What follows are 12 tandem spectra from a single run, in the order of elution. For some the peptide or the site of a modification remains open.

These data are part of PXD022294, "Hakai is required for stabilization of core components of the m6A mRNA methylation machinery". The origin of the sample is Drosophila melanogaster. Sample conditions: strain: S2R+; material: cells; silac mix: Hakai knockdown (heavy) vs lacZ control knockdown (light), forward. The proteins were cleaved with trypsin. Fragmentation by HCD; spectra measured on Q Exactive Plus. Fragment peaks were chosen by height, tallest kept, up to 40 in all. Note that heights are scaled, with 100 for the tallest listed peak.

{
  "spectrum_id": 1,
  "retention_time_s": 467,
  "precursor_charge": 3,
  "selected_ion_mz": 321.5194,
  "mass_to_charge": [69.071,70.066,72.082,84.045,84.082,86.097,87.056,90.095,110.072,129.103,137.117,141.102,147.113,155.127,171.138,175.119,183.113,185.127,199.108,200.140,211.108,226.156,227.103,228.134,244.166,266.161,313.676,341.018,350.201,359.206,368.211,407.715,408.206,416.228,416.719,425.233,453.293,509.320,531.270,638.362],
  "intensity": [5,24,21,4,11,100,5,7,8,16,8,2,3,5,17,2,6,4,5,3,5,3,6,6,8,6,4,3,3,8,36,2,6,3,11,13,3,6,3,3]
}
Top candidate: INPEHKPK
Conf.: 99%
Mods: none
Bonds covered: 6 of 7
Protein's organism: Drosophila melanogaster
Order taken from the database: H5-K6
Peak assignments:
| m/z | ion |
|---|---|
| 147.113 | y1 |
| 244.166 | y2 |
| 509.320 | y4 |
| 638.362 | y5 |
| 368.211 | y6 2+ |
| 425.233 | y7 2+ |
| 228.134 | b2 |
| 129.103 | y1-H2O |
| 226.156 | y2-H2O |
| 359.206 | y6-H2O 2+ |
| 416.228 | y7-H2O 2+ |
| 416.719 | y7-NH3 2+ |
| 211.108 | b2-NH3 |
| 200.140 | a2 |
| 199.108 | int. PE-CO |
| 227.103 | int. PE |
| 266.161 | int. HK |
| 70.066 | Imm-P |
| 84.045 | Imm-E-H2O |
| 84.082 | Imm-K-NH3 |
| 86.097 | Imm-L/I |
| 87.056 | Imm-N |
| 110.072 | Imm-H |

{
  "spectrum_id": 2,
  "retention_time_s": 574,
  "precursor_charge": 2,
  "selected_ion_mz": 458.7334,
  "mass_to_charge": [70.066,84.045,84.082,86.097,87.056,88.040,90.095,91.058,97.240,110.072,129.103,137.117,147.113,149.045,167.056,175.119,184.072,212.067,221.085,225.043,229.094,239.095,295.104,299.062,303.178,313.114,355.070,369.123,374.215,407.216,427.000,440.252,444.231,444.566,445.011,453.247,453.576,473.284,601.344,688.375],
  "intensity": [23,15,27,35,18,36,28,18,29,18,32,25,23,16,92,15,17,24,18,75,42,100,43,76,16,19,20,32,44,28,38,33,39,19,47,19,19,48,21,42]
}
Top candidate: NNSQVAGAR
Conf.: 99%
Mods: none
Bonds covered: 6 of 8
Order taken from the database: G7-A8
Peak assignments:
| m/z | ion |
|---|---|
| 175.119 | y1 |
| 303.178 | y3 |
| 374.215 | y4 |
| 473.284 | y5 |
| 601.344 | y6 |
| 688.375 | y7 |
| 229.094 | b2 |
| 212.067 | b2-NH3 |
| 87.056 | a1 |
| 84.045 | Imm-Q-NH3 |

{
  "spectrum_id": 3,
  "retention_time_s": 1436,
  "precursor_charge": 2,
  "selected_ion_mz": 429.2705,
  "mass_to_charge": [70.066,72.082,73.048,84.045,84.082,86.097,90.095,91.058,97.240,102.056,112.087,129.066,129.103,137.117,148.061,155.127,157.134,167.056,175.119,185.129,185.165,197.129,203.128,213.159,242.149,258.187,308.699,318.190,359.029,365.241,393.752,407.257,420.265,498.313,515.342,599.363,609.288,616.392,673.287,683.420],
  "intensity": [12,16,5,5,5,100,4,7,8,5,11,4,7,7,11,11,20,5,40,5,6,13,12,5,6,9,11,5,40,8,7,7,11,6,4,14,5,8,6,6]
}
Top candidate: AGITAIRR
Conf.: 99%
Mods: none
Bonds covered: 5 of 7
Protein's organism: Drosophila melanogaster
Order taken from the database: A5-R7
Peak assignments:
| m/z | ion |
|---|---|
| 175.119 | y1 |
| 515.342 | y4 |
| 616.392 | y5 |
| 308.699 | y5 2+ |
| 365.241 | y6 2+ |
| 393.752 | y7 2+ |
| 129.066 | b2 |
| 242.149 | b3 |
| 683.420 | b7 |
| 498.313 | y4-NH3 |
| 599.363 | y5-NH3 |
| 420.265 | precursor-H2O 2+ |
| 157.134 | int. AI-CO |
| 185.129 | int. AI |
| 86.097 | Imm-L/I |
| 112.087 | Imm-R-NH3 |

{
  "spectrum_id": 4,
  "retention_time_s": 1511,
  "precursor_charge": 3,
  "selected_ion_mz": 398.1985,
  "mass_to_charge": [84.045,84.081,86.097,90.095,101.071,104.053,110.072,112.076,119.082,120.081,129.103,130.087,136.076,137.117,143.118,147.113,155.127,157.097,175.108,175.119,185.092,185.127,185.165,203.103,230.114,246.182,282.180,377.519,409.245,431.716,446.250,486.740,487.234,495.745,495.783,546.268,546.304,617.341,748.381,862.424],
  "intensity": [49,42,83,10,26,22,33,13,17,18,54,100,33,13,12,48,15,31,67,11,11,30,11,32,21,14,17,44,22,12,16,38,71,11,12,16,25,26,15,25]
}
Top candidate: TTQNMAHYVK
Conf.: 99%
Mods: none
Bonds covered: 9 of 9
Order taken from the database: none
Peak assignments:
| m/z | ion |
|---|---|
| 147.113 | y1 |
| 246.182 | y2 |
| 409.245 | y3 |
| 546.304 | y4 |
| 617.341 | y5 |
| 748.381 | y6 |
| 862.424 | y7 |
| 431.716 | y7 2+ |
| 495.745 | y8 2+ |
| 546.268 | y9 2+ |
| 203.103 | b2 |
| 129.103 | y1-H2O |
| 130.087 | y1-NH3 |
| 487.234 | y8-NH3 2+ |
| 185.092 | b2-H2O |
| 175.108 | a2 |
| 230.114 | int. TQ |
| 84.045 | Imm-Q-NH3 |
| 84.081 | Imm-K-NH3 |
| 101.071 | Imm-Q |
| 104.053 | Imm-M |
| 110.072 | Imm-H |
| 136.076 | Imm-Y |

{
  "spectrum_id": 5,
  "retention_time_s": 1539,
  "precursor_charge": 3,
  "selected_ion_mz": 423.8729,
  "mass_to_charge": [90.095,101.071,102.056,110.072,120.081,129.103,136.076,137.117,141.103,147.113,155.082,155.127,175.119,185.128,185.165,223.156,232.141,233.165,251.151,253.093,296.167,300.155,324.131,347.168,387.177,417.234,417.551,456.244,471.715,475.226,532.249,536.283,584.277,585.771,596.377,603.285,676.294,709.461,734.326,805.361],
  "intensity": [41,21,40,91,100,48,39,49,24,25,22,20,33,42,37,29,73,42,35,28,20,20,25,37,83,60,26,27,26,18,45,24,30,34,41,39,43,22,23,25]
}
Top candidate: VLDHAMAGQDGR
Conf.: 99%
Mods: none
Bonds covered: 10 of 11
Protein's organism: Drosophila melanogaster
Order taken from the database: L2-D3
Peak assignments:
| m/z | ion |
|---|---|
| 175.119 | y1 |
| 232.141 | y2 |
| 347.168 | y3 |
| 475.226 | y4 |
| 532.249 | y5 |
| 603.285 | y6 |
| 734.326 | y7 |
| 805.361 | y8 |
| 471.715 | y9 2+ |
| 585.771 | y11 2+ |
| 536.283 | b5 |
| 185.165 | a2 |
| 324.131 | int. DHA |
| 101.071 | Imm-Q |
| 110.072 | Imm-H |

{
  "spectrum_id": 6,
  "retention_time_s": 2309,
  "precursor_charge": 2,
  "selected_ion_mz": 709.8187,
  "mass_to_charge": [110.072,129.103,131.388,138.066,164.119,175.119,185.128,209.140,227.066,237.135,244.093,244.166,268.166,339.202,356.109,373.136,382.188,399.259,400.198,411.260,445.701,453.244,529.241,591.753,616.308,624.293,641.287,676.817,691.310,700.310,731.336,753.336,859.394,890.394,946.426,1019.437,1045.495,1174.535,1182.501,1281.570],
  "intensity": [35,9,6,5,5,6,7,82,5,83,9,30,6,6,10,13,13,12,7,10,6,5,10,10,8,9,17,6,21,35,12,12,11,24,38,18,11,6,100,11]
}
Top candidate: HVYEHEFNMGR
Conf.: 99%
Mods: none
Bonds covered: 7 of 10
Protein's organism: Drosophila melanogaster
Order taken from the database: F7-G10
Peak assignments:
| m/z | ion |
|---|---|
| 175.119 | y1 |
| 624.293 | y5 |
| 753.336 | y6 |
| 890.394 | y7 |
| 445.701 | y7 2+ |
| 1019.437 | y8 |
| 1182.501 | y9 |
| 591.753 | y9 2+ |
| 1281.570 | y10 |
| 641.287 | y10 2+ |
| 237.135 | b2 |
| 400.198 | b3 |
| 529.241 | b4 |
| 382.188 | b3-H2O |
| 209.140 | a2 |
| 110.072 | Imm-H |

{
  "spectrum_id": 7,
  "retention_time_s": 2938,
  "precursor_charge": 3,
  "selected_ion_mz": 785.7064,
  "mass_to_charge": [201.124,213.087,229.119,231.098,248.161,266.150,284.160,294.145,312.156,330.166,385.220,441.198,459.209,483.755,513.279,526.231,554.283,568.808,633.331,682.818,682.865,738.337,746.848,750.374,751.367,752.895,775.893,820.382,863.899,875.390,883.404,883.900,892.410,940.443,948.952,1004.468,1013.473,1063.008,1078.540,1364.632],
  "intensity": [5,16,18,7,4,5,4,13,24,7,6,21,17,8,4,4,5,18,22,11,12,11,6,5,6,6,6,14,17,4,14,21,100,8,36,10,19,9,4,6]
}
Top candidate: ETVEIGSFQGNDQSNHVQHTK
Conf.: 99%
Mods: none
Bonds covered: 12 of 20
Protein's organism: Drosophila melanogaster
Order taken from the database: E1-T2, G10-D12, Q13-V17, T20-K21
Peak assignments:
| m/z | ion |
|---|---|
| 248.161 | y2 |
| 385.220 | y3 |
| 513.279 | y4 |
| 1078.540 | y9 |
| 1364.632 | y12 |
| 682.818 | y12 2+ |
| 746.848 | y13 2+ |
| 820.382 | y14 2+ |
| 863.899 | y15 2+ |
| 892.410 | y16 2+ |
| 948.952 | y17 2+ |
| 1013.473 | y18 2+ |
| 1063.008 | y19 2+ |
| 231.098 | b2 |
| 330.166 | b3 |
| 459.209 | b4 |
| 738.337 | y13-NH3 2+ |
| 883.404 | y16-H2O 2+ |
| 883.900 | y16-NH3 2+ |
| 940.443 | y17-NH3 2+ |
| 1004.468 | y18-H2O 2+ |
| 213.087 | b2-H2O |
| 312.156 | b3-H2O |
| 441.198 | b4-H2O |
| 554.283 | b5-H2O |
| 201.124 | int. TV |
| 229.119 | int. VE |

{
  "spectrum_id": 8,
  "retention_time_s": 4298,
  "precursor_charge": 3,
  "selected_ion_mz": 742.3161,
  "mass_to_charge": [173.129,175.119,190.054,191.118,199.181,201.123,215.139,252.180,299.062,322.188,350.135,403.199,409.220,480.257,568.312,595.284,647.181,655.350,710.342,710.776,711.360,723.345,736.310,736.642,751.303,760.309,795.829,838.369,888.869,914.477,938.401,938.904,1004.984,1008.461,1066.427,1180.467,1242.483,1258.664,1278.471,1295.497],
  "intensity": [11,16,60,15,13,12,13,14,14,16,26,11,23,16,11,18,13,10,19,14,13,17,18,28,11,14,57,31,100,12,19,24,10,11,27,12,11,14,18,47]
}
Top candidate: EGYVWAEDKEHC[Nethylmaleimide]EEYGR
Conf.: 90%
Mods: N-ethylmaleimide on C12
Bonds covered: 5 of 16
Protein's organism: Drosophila melanogaster
Order taken from the database: E1-Y3, E7-G16
Peak assignments:
| m/z | ion |
|---|---|
| 175.119 | y1 |
| 760.309 | y11 2+ |
| 795.829 | y12 2+ |
| 888.869 | y13 2+ |
| 938.401 | y14 2+ |
| 350.135 | b3 |
| 751.303 | y11-H2O 2+ |
| 736.310 | precursor-H2O 3+ |
| 736.642 | precursor-NH3 3+ |
| 938.904 | y14 2+ isotope |

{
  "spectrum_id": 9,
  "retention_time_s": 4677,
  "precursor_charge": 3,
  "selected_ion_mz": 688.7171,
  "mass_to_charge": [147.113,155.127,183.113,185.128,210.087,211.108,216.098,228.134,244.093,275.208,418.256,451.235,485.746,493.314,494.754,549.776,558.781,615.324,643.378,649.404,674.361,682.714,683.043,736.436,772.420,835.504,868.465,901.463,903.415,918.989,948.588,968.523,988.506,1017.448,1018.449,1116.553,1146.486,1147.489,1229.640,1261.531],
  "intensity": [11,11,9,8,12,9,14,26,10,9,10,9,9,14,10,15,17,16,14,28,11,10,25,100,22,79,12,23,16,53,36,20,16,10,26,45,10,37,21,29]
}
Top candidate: KVTGGSLEESQLVSGVAFKK
Conf.: 99%
Mods: none
Bonds covered: 14 of 19
Protein's organism: Drosophila melanogaster
Order taken from the database: G4-L7, G15-V16, A17-F18
Peak assignments:
| m/z | ion |
|---|---|
| 147.113 | y1 |
| 275.208 | y2 |
| 493.314 | y4 |
| 649.404 | y6 |
| 736.436 | y7 |
| 835.504 | y8 |
| 418.256 | y8 2+ |
| 948.588 | y9 |
| 868.465 | y17 2+ |
| 918.989 | y18 2+ |
| 968.523 | y19 2+ |
| 643.378 | b7 |
| 772.420 | b8 |
| 901.463 | b9 |
| 451.235 | b9 2+ |
| 494.754 | b10 2+ |
| 1116.553 | b11 |
| 558.781 | b11 2+ |
| 1229.640 | b12 |
| 615.324 | b12 2+ |
| 485.746 | b10-H2O 2+ |
| 549.776 | b11-H2O 2+ |
| 682.714 | precursor-H2O 3+ |
| 683.043 | precursor-NH3 3+ |
| 216.098 | int. SQ |
| 228.134 | int. GVA |

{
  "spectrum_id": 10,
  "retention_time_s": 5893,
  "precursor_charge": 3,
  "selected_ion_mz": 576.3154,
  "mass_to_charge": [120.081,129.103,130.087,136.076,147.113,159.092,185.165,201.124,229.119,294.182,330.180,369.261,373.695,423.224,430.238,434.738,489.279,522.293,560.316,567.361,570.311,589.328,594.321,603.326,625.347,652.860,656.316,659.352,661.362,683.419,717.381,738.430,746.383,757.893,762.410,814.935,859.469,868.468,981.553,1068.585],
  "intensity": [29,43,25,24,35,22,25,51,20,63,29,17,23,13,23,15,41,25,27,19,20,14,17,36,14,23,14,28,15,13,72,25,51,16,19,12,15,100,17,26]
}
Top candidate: VIRPTWDLSHVEFK
Conf.: 99%
Mods: none
Bonds covered: 10 of 13
Protein's organism: Drosophila melanogaster
Order taken from the database: V1-I2, P4-T5, W6-D7
Peak assignments:
| m/z | ion |
|---|---|
| 147.113 | y1 |
| 294.182 | y2 |
| 423.224 | y3 |
| 522.293 | y4 |
| 659.352 | y5 |
| 330.180 | y5 2+ |
| 746.383 | y6 |
| 373.695 | y6 2+ |
| 859.469 | y7 |
| 430.238 | y7 2+ |
| 757.893 | y12 2+ |
| 369.261 | b3 |
| 567.361 | b5 |
| 868.468 | b7 |
| 434.738 | b7 2+ |
| 981.553 | b8 |
| 1068.585 | b9 |
| 603.326 | b10 2+ |
| 652.860 | b11 2+ |
| 717.381 | b12 2+ |
| 129.103 | y1-H2O |
| 130.087 | y1-NH3 |
| 594.321 | b10-H2O 2+ |
| 185.165 | a2 |
| 570.311 | precursor-H2O 3+ |
| 201.124 | int. LS |
| 229.119 | int. DL |
| 120.081 | Imm-F |
| 159.092 | Imm-W |
Likely co-fragmented peptide: LHNFLIVETTAGGISR (3+), giving y5 489.279, y6 560.316, b5 625.347, y7 661.362, b6 738.430, y8 762.410

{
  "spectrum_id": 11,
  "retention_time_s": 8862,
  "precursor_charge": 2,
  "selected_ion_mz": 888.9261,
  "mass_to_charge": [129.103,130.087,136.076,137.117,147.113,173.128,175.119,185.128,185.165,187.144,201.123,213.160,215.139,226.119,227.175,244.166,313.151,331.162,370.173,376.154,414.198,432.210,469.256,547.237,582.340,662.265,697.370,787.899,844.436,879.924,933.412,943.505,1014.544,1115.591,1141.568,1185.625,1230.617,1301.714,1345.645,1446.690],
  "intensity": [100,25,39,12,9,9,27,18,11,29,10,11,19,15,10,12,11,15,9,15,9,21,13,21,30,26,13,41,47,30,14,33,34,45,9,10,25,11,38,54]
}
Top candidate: SDKTDDTAVFDLFFR
Conf.: 99%
Mods: none
Bonds covered: 12 of 14
Protein's organism: Drosophila melanogaster
Order taken from the database: S1-D2
Peak assignments:
| m/z | ion |
|---|---|
| 175.119 | y1 |
| 469.256 | y3 |
| 582.340 | y4 |
| 697.370 | y5 |
| 844.436 | y6 |
| 943.505 | y7 |
| 1014.544 | y8 |
| 1115.591 | y9 |
| 1230.617 | y10 |
| 1345.645 | y11 |
| 1446.690 | y12 |
| 787.899 | y13 2+ |
| 331.162 | b3 |
| 432.210 | b4 |
| 547.237 | b5 |
| 662.265 | b6 |
| 933.412 | b9 |
| 313.151 | b3-H2O |
| 414.198 | b4-H2O |
| 879.924 | precursor-H2O 2+ |

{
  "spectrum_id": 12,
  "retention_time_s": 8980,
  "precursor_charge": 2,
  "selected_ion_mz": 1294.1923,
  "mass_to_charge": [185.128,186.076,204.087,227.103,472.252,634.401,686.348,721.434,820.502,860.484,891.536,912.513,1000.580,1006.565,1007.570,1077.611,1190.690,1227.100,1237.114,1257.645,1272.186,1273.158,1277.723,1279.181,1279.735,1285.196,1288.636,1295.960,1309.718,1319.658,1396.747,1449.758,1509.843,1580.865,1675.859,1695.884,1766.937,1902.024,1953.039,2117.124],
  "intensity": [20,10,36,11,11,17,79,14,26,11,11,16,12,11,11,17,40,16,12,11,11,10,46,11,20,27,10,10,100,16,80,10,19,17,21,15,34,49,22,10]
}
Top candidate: SLRDVDLLPELYPSESIATEALR
Conf.: 60%
Peak assignments:
| m/z | ion |
|---|---|
| 860.484 | y8 |
| 1449.758 | y13 |
| 1675.859 | y15 |
| 1902.024 | y17 |
| 472.252 | b4 |
| 686.348 | b6 |
| 912.513 | b8 |
| 1319.658 | y12-NH3 |
| 1396.747 | b12-H2O |